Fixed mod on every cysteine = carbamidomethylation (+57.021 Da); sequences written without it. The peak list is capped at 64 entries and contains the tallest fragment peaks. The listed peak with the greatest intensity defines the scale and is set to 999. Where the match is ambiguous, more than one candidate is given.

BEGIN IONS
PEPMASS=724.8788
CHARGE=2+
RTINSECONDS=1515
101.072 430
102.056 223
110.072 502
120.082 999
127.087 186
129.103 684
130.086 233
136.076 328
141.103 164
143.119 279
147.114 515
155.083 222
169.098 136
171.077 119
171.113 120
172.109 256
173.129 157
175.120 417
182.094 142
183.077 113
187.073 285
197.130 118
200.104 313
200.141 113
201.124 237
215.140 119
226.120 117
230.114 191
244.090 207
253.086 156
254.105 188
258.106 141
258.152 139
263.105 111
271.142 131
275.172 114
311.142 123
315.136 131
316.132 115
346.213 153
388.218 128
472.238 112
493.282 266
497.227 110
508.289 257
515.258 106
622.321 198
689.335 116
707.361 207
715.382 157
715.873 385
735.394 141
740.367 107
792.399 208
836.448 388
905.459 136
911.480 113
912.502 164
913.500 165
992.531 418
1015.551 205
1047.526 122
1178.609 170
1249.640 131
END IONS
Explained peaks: y1 +K 147.114; y2 +Q 275.172; y3 +A 346.213; y4 +F 493.282; y5 +E 622.321; y6 +L 735.394; y7 +T 836.448; y9 +GV 992.531; y11 +GE 1178.609; y12 +A 1249.640; b2 +QA 200.104; b3 +A 271.142; y1-18 129.103; y1-17 130.086; b2-18 182.094; b2-17 183.077; a1 101.072; a2 172.109; precursor-18(2+) 715.873; immonium E 102.056; immonium F 120.082
Proposed sequence: QAAGEGVTLEFAQK
Estimated confidence: 99%
PTMs: none; Error: +8.5 ppm; Explained intensity: 46%; Cleavages seen: 10 of 13; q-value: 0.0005; Observed mass: 1447.743 Da

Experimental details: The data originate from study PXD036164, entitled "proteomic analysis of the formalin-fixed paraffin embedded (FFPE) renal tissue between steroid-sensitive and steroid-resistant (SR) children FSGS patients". Sample: Homo sapiens. Sample details: material: kidney biopsy, formalin-fixed paraffin-embedded; clinical group: focal segmental glomerulosclerosis (children). The digesting enzyme was trypsin. Acquisition: HCD on Q Exactive HF.